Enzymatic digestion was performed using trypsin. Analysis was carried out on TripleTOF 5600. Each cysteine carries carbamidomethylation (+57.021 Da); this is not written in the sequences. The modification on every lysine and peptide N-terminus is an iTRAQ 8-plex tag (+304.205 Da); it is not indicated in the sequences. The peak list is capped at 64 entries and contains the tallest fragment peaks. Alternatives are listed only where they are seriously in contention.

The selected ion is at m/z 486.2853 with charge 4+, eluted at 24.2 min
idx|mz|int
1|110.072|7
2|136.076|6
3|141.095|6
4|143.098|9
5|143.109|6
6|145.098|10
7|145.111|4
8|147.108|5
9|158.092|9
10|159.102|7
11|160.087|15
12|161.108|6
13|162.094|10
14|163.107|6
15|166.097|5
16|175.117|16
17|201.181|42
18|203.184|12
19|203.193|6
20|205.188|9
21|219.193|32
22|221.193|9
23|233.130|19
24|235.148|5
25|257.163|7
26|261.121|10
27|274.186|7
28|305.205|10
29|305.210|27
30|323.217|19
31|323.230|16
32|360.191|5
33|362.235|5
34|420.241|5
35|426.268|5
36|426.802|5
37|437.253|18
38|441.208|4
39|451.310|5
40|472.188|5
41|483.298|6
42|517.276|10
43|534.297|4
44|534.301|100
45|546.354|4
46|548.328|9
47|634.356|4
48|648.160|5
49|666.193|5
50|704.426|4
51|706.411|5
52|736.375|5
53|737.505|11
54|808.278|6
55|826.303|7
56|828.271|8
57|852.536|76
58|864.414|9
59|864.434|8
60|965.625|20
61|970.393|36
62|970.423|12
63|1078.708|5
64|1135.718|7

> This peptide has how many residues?
12 amino acid residues.

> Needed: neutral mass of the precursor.
Neutral mass: 1941.112 Da; formula: (m/z − 1.00728) × 4.

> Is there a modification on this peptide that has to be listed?
The answer is no.

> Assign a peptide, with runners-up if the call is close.
1. KDILGASDPYVR - 99%

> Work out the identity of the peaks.
136.076	Imm-Y
158.092	y1-17
175.117	y1
257.163	y2-17
274.186	y2
305.210	cleaved tag
360.191	int PYV
437.253	y3
517.276	y4-17
534.301	y4
736.375	y6
737.505	b1
852.536	b2
864.414	y8
965.625	b3
1078.708	b4
1135.718	b5

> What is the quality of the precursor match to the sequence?
The error is -1.2 ppm relative to the theoretical m/z of 486.2859.